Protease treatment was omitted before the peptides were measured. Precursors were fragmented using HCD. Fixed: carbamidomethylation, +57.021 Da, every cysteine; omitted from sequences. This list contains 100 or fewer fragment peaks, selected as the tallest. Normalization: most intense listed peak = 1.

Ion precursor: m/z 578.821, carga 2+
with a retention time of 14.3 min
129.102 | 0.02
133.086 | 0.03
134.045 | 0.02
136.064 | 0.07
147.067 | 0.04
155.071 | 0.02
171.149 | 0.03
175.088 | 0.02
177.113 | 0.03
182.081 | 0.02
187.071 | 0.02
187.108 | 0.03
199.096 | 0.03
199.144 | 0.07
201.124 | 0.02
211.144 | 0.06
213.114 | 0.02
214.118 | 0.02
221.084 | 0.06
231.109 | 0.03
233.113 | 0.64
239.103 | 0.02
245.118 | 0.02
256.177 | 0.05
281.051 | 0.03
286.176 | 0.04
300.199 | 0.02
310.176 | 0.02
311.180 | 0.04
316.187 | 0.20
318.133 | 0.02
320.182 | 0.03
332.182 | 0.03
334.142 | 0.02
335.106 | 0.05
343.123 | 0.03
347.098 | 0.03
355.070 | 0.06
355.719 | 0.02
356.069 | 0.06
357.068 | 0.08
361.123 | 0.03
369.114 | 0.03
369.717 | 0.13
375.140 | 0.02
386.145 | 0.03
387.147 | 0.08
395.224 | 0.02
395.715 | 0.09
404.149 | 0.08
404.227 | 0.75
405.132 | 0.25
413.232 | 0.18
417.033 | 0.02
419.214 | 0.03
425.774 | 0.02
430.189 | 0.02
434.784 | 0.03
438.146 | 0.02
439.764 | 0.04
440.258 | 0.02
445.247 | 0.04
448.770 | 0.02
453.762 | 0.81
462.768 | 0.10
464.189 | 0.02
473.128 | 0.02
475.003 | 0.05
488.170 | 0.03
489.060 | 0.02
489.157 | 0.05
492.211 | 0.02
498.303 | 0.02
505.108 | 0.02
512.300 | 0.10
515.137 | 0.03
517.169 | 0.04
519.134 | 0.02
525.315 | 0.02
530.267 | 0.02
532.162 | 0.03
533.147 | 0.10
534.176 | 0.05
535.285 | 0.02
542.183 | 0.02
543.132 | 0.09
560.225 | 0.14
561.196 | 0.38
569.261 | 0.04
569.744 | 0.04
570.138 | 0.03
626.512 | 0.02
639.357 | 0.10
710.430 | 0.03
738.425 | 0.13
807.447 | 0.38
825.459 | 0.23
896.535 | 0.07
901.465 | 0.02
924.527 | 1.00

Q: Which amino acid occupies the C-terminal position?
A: That is aspartate (D).

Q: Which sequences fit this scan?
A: RVPTANVSVVD (99%)

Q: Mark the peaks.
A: 134.045 y1, 171.149 VV-28 internal, 187.108 VS internal, 199.144 VV internal, 214.118 NV internal, 233.113 y2, 256.177 b2, 286.176 VSV internal, 311.180 b6-18(2+), 320.182 b6(2+), 332.182 y3, 369.717 b7(2+), 404.227 b8-18(2+), 413.232 b8(2+), 419.214 y4, 453.762 b9-18(2+), 462.768 b9(2+), 512.300 b10(2+), 525.315 b5, 639.357 b6, 710.430 a7, 738.425 b7, 807.447 b8-18, 825.459 b8, 896.535 a9, 901.465 y9, 924.527 b9

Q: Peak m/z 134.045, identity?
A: m/z 134.045 is assigned as y1, that is, the last residue (D), charge 1+.

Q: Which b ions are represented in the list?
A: b2, b5, b6, b7, b8, b9 and b10.

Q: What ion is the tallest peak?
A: The signal at m/z 924.527 is annotated b9: the first 9 residues (RVPTANVSV), charge 1+.

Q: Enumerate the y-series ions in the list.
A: y1, y2, y3, y4 and y9.